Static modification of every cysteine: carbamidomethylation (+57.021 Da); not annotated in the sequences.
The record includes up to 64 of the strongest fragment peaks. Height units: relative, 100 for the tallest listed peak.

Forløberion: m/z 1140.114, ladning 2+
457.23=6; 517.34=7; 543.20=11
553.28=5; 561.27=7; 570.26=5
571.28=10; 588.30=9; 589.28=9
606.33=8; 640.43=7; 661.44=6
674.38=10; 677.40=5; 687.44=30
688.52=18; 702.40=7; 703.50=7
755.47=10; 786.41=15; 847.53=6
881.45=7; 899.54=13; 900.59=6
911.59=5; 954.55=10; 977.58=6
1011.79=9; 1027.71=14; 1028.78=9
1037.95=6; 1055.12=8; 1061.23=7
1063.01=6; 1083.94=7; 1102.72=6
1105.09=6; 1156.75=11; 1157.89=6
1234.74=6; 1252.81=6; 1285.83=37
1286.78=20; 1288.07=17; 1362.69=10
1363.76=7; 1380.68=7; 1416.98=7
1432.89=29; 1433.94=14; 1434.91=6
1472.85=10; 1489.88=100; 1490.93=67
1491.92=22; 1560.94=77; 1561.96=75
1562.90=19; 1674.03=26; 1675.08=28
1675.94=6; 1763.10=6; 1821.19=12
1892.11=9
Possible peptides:
1) IGSNSFIAGFEEQLVGLEIKK - 0.99
PTMs: none | Calculated monoisotopic mass: 2278.2209 Da | Intensity explained: 75% | Backbone bonds with an ion: 16 of 20 | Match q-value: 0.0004 | Protein: Trigger factor (tig, Q601G9) | Residues: 191-211 | Measured neutral mass: 2278.213 Da | Order not shown by the fragments: I1-G2, G16-L17, I19-K21
Identified fragments:
- y_4, 517.34
- b_6-H2O, 588.30
- b_6-NH3, 589.28
- b_6, 606.33
- y_6, 687.44
- b_7-NH3, 702.40
- y_7, 786.41
- b_9, 847.53
- y_8, 899.54
- y_8 iso1, 900.59
- y_17 2+, 954.55
- b_10-NH3, 977.58
- y_18 2+, 1011.79
- y_9, 1027.71
- y_9 iso1, 1028.78
- y_19 2+, 1055.12
- y_10, 1156.75
- y_10 iso1, 1157.89
- b_12-H2O, 1234.74
- b_12, 1252.81
- y_11, 1285.83
- y_11 iso1, 1286.78
- b_13-H2O, 1362.69
- b_13, 1380.68
- y_12, 1432.89
- y_12 iso1, 1433.94
- y_13-NH3, 1472.85
- y_13, 1489.88
- y_13 iso1, 1490.93
- y_14, 1560.94
- y_14 iso1, 1561.96
- y_15, 1674.03
- y_15 iso1, 1675.08
- b_17, 1763.10
- y_16, 1821.19
- b_18, 1892.11

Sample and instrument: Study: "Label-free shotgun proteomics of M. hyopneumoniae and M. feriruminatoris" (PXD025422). The study covers Mesomycoplasma hyopneumoniae 232 and Mycoplasma feriruminatoris. Experimental condition: strain: 232; material: cells; medium: Hayflick medium without glucose with 0.5% sodium pyruvate; time: 48 h growth. The sample was digested using trypsin. Fragmentation was carried out by CID, with LTQ Orbitrap Velos as the instrument. Low-resolution MS/MS; allow 0.5 m/z on fragment masses.